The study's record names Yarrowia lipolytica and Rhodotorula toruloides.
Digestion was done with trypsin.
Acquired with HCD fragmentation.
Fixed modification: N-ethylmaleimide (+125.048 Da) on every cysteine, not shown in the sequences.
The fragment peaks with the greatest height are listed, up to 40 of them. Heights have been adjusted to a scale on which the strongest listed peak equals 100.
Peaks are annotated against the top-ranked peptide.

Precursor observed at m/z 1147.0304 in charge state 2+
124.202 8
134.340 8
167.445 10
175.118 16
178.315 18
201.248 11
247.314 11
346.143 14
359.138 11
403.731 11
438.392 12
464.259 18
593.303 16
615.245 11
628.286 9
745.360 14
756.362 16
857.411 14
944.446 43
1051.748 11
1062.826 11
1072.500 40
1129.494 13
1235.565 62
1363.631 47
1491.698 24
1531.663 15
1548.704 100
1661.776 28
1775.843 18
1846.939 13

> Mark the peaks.
mz,ion
175.118,y1
464.259,y4
593.303,y5
756.362,y6
857.411,y7
944.446,y8
1072.500,y9
1235.565,y10
1363.631,y11
1491.698,y12
1548.704,y13
1661.776,y14
1775.843,y15
346.143,b3
745.360,b7
1531.663,y13-NH3
615.245,b6-NH3

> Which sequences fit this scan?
{"MDVTANLGQQYQSTYEAFAR": 0.99}